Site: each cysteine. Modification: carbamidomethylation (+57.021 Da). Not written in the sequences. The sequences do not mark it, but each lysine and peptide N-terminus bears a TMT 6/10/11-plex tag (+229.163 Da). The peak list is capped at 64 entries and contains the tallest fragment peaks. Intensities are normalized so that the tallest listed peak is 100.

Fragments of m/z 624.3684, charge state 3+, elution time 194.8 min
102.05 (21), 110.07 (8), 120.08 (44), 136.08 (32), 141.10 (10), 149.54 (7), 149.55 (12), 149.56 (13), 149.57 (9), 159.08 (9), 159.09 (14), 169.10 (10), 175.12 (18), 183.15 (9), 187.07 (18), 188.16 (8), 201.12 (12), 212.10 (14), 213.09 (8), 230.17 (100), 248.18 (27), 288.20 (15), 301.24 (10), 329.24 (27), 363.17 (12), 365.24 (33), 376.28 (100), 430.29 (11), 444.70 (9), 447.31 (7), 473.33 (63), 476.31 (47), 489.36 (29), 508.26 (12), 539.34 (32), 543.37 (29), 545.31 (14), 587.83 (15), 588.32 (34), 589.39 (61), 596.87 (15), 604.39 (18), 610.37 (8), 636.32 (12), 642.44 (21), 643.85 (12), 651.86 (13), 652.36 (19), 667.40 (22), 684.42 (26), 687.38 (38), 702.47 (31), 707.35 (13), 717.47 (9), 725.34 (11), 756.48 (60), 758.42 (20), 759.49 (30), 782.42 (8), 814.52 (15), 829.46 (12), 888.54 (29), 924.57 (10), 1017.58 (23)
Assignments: 230.17 -> tag ion; 376.28 -> y1; 687.38 -> b5; 588.32 -> b4; 489.36 -> y2; 102.05 -> E immonium; 758.42 -> b6; 604.39 -> y3; 814.52 -> y5; 829.46 -> b7; 717.47 -> y4
Top hit: ASEAVAALDPLDLK (prob. 99%)
Mods: only the fixed ones; Molecular formula: C78[13C]8H145N17[15N]2O26; Theoretical neutral mass: 1870.0817 Da; Intensity explained: 28%; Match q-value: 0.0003; Observed mass: 1870.083 Da; Stretches of unproven order: A1-A4, L8-D9
Apparently also in the isolation window: SLLVNPALFPNPK [z=3] - 430.29 -> b2; 473.33 -> y2; 543.37 -> b3; 642.44 -> b4; 684.42 -> y4; 756.48 -> b5; 924.57 -> b7

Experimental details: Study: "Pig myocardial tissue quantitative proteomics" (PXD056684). The biological material was derived from Sus scrofa domesticus. Experimental condition: strain: Large White; material: myocardial tissue. Peptides were produced with trypsin as the protease. MS2 spectra: HCD, acquired on Orbitrap Fusion.